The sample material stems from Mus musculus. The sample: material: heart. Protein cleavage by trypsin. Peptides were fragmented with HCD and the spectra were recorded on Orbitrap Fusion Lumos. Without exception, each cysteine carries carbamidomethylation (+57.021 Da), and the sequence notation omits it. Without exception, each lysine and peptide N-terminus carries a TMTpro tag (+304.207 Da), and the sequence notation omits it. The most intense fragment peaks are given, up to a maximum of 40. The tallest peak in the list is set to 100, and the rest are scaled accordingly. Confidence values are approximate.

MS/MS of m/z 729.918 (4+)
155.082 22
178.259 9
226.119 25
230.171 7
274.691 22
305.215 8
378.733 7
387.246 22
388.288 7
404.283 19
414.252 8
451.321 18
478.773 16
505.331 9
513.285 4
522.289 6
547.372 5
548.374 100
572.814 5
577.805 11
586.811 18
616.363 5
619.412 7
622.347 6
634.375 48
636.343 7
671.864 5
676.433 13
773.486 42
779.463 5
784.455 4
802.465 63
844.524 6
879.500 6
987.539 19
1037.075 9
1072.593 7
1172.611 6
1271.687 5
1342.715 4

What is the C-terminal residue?
K = lysine.

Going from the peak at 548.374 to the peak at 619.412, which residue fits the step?
Gap of 71.038 observed, consistent with residue mass 71.037 for alanine (A).

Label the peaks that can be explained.
- y1 +K, 451.321
- y2 +P, 548.374
- y2++, 274.691
- y3 +A, 619.412
- y4 +G, 676.433
- y5 +P, 773.486
- y5++, 387.246
- y6 +A, 844.524
- b1 +V, 404.283
- b2 +T, 505.331
- b3 +E, 634.375
- b5 +PA, 802.465
- b9++, 779.463
- b11++ +AE, 879.500
- b13++ +SE, 987.539
- b14++ +V, 1037.075
- b15++ +A, 1072.593
- y5-NH3++, 378.733
- y6-NH3++, 414.252
- y10-NH3, 1271.687
- y10-NH3++, 636.343
- y11-NH3, 1342.715
- y11-NH3++, 671.864
- b3-H2O, 616.363
- b5-H2O, 784.455
- internal PG, 155.082
- internal APG, 226.119
- intact tag, 305.215

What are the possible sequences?
#1 VTEPAPPEKAESEVAPGAPK | 0.99

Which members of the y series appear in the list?
y1, y2, y3, y4, y5 and y6.

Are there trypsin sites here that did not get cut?
Yes, 1: after K9.

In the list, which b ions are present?
b1, b2, b3, b5, b9, b11, b13, b14 and b15.